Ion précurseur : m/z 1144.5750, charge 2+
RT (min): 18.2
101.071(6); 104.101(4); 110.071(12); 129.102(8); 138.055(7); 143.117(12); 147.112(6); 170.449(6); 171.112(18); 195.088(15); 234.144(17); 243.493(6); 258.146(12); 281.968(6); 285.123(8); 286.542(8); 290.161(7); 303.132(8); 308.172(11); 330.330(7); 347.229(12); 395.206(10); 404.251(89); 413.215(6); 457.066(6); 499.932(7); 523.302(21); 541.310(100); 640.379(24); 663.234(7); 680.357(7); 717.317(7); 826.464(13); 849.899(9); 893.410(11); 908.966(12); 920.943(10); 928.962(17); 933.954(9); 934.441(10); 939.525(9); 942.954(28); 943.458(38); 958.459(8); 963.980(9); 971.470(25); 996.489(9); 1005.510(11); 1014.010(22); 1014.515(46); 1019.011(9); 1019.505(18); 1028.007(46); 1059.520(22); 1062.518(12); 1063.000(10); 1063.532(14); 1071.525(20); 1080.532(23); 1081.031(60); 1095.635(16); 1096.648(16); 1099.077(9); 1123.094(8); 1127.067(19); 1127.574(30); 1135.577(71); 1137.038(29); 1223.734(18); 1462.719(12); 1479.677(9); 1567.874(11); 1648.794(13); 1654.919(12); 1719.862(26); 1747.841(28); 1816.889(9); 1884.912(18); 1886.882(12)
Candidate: GLSSQ[Deamidated]C[Carbamidomethyl]SNTEKRLWVHGLSK, 0.95
Theoretical neutral mass: 2287.1379 Da
Precursor mass error: -1.1 ppm
Species: Homo sapiens
Neutral mass: 2287.135 Da
Order taken from the database: G1-L2, S4-C6, N8-E10
Peak identities: y5 = 541.310, y4 = 404.251, precursor-H2O²⁺ = 1135.577, b18²⁺ = 1028.007, b16²⁺ 13C = 943.458, b15 = 1747.841, b16²⁺ = 942.954, a15 = 1719.862, b17²⁺ = 971.470, y6 = 640.379, y18²⁺ = 1059.520, y5-H2O = 523.302, b19²⁺ = 1071.525, b2 = 171.112, b18-NH3²⁺ = 1019.505, y10 = 1223.734, b16 = 1884.912, y2 = 234.144, y9 13C = 1096.648, y9 = 1095.635, internal HG = 195.088, b14 = 1648.794, y7 = 826.464, b13 = 1462.719, a2 = 143.117, immonium H = 110.071, y3 = 347.229, y14 = 1654.919, b19-H2O²⁺ = 1062.518, b3 = 258.146, y13 = 1567.874, internal HGL = 308.172, b16-NH3²⁺ = 934.441, b19-NH3²⁺ = 1063.000, internal HGLS = 395.206, b18-H2O²⁺ = 1019.011, y8 = 939.525, b16-H2O²⁺ = 933.954, y16-NH3²⁺ = 963.980, y1-H2O = 129.102, internal SNT = 303.132, y1 = 147.112

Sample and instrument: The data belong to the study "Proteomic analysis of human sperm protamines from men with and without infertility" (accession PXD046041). The sample under study is from Homo sapiens. Conditions of this sample: material: sperm; extract: acid-extracted protamines, gel bands of protamine 1 and 2. Protein digestion was performed with trypsin. Acquisition was done on Orbitrap Fusion Lumos.